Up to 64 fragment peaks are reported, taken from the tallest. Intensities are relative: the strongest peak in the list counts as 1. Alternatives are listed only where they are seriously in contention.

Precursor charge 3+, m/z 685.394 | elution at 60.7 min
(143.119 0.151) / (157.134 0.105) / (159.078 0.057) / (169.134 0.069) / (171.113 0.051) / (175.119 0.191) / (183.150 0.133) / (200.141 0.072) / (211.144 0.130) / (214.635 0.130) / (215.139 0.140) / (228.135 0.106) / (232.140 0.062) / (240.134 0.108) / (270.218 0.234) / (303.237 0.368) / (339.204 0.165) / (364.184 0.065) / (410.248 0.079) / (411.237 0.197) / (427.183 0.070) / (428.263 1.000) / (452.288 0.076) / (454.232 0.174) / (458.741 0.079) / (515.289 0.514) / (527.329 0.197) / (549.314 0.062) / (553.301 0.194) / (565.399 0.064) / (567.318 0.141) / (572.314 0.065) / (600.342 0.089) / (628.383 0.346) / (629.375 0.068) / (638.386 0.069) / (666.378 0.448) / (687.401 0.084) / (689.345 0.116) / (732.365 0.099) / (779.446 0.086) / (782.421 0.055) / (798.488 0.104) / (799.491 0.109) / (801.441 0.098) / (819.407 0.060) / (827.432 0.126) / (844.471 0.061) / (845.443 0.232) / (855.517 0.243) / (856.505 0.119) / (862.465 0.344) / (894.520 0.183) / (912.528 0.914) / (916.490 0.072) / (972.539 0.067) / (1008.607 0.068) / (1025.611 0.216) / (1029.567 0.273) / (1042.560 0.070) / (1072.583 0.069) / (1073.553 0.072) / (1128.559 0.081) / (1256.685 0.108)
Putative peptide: LPLQDVYK[Lactyl]IGGIGTVPVGR
Est. probability: 0.75
Precursor neutral mass: 2053.160 Da
Fragment matches:
y(4) 428.263
y(10) 912.528
b(8)++ 515.289
b(6) 666.378
y(6) 628.383
b(8) 1029.567
y(9) 855.517
y(11) 1025.611
y(5) 527.329
y(4)-NH3 411.237
internal-PLQDV 553.301
y(1) 175.119
y(10)-H2O 894.520
internal-PLQD 454.232
internal-PLQ 339.204
internal-IG-CO 143.119
b(5) 567.318
a(2) 183.150
b(2) 211.144
y(4)++ 214.635
b(11) 1256.685
internal-IGG 228.135
y(8) 798.488
b(10)++ 600.342
b(4) 452.288
a(6) 638.386
y(2) 232.140
b(5)-H2O 549.314
internal-GT 159.078
internal-IG 171.113

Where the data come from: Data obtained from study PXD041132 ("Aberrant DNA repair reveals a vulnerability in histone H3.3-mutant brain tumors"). Derived from Homo sapiens. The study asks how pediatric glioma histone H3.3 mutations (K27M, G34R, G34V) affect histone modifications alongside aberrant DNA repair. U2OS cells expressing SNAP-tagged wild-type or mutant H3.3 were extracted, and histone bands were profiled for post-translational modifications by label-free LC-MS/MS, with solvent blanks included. Recorded for this sample: run type: blank. Protein digestion was performed with trypsin. Acquired on Q Exactive HF with HCD.